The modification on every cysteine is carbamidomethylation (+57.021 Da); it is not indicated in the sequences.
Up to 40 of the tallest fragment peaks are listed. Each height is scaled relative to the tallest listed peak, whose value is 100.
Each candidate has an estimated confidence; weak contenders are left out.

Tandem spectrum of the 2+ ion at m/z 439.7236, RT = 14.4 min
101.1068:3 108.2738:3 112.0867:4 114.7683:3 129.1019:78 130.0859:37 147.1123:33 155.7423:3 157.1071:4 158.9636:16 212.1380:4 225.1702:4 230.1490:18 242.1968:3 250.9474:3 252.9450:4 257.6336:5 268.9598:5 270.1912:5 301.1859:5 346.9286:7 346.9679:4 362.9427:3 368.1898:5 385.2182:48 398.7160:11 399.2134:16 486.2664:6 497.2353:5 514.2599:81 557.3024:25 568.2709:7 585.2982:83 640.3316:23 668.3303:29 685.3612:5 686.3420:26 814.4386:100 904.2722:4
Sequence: RIDEAM[+15.9949]K 0.99
Modified residues: oxidation on M6 | Elemental formula: C35H63N11O13S | Calculated mass: 877.4328 Da | Observed mass: 877.433 Da | Order taken from the database: R1-I2
Identified fragments: 147.1123 y1 | 270.1912 b2 | 385.2182 b3 | 514.2599 b4 | 257.6336 b4^2+ | 585.2982 b5 | 129.1019 y1-H2O | 130.0859 y1-NH3 | 230.1490 y2-CH4SO | 301.1859 y3-CH4SO | 368.1898 b3-NH3 | 497.2353 b4-NH3 | 568.2709 b5-NH3 | 668.3303 b6-CH4SO | 242.1968 a2 | 486.2664 a4 | 557.3024 a5 | 101.1068 imm K | 112.0867 imm R-NH3

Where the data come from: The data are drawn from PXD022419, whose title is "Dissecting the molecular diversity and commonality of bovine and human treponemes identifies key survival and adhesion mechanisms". Conditions of this sample: material: cell pellet. Protease for the digest: trypsin. The mass spectrometer was Q Exactive.